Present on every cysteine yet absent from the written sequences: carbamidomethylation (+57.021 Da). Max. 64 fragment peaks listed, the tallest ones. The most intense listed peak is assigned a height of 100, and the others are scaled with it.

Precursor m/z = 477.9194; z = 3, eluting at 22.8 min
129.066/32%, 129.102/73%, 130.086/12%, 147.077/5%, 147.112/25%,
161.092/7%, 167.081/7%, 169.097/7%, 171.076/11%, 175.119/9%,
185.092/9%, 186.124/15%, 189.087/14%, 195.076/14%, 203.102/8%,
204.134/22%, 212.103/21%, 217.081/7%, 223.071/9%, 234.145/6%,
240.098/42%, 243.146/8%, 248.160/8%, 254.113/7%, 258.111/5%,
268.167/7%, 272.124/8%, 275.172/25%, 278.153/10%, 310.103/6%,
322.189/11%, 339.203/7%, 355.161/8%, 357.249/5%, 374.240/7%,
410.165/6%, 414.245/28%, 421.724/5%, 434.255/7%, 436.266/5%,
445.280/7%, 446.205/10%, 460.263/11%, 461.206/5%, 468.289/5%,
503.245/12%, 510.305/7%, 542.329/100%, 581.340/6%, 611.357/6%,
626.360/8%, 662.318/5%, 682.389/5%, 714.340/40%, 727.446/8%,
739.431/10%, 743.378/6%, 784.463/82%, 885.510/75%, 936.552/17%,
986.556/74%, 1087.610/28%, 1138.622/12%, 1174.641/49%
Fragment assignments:
147.11  y1 +K
204.13  y2 +G
275.17  y3 +A
374.24  y4 +V
445.28  y5 +A
542.33  y6 +P
727.45  y8 +GK
784.46  y9 +G
885.51  y10 +T
986.56  y11 +T
1087.61  y12 +T
1174.64  y13 +S
258.11  b2 +EQ
129.10  y1-H2O
130.09  y1-NH3
186.12  y2-H2O
434.26  y10-H2O^2
240.10  b2-H2O
129.07  int AG
161.09  int ST-CO
169.10  int PA
171.08  int ST-H2O
185.09  int TT-H2O
189.09  int ST
203.10  int TT
243.15  int GGK
268.17  int PAV
339.20  int PAVA
First choice: EQSTTTGGKPAVAGK, confident
Modified residues: none; Error: -0.1 ppm; Bonds covered: 12 of 14; Neutral mass: 1430.736 Da; Order not fixed by the main ion series: E1-Q2, G8-K9

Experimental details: The sample: organism: Cuerna striata; material: spermatostyles (pooled from several males); extract: SDS-PAGE gel slice, in-gel tryptic digest; fraction: gel slice 2. Cleavage enzyme: trypsin. Instrument: Orbitrap Fusion Lumos.